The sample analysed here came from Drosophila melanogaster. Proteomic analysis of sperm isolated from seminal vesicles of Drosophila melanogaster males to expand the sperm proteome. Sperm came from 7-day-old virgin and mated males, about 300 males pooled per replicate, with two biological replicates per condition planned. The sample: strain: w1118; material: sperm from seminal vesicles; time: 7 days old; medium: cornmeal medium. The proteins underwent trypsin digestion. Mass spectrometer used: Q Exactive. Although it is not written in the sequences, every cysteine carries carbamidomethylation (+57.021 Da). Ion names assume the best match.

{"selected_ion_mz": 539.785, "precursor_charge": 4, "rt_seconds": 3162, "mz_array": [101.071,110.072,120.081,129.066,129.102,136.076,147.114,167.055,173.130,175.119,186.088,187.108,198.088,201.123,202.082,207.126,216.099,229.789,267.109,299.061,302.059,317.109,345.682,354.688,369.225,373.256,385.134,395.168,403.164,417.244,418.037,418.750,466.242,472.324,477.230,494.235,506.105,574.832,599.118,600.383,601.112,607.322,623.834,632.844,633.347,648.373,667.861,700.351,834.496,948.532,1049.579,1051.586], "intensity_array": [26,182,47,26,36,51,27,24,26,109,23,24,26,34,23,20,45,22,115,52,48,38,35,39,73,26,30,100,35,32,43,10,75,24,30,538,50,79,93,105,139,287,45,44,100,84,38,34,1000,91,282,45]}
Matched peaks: {"y1+": 175.119, "y3+": 373.256, "y4+": 472.324, "y5+": 600.383, "y6++": 369.225, "y7+": 834.496, "y8+": 948.532, "y9+": 1049.579, "y10++": 574.832, "y12++": 667.861, "b2+": 267.109, "b4+": 395.168, "b4++": 198.088, "b5+": 494.235, "b6+": 607.322, "b7++": 354.688, "y11-NH3++": 623.834, "b7-H2O++": 345.682, "a5+": 466.242, "int AG": 129.066, "int VT-CO": 173.130, "int NA": 186.088, "int VT": 201.123, "int TN": 216.099, "Q immonium": 101.071, "H immonium": 110.072}
Proposed peptides:
  HEAGVITNADVTNPHQVVVR, 99%
Calculated monoisotopic mass: 2155.1134 Da
Share of listed intensity explained: 74%
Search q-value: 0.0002
Protein's organism: Drosophila melanogaster
Precursor neutral mass: 2155.111 Da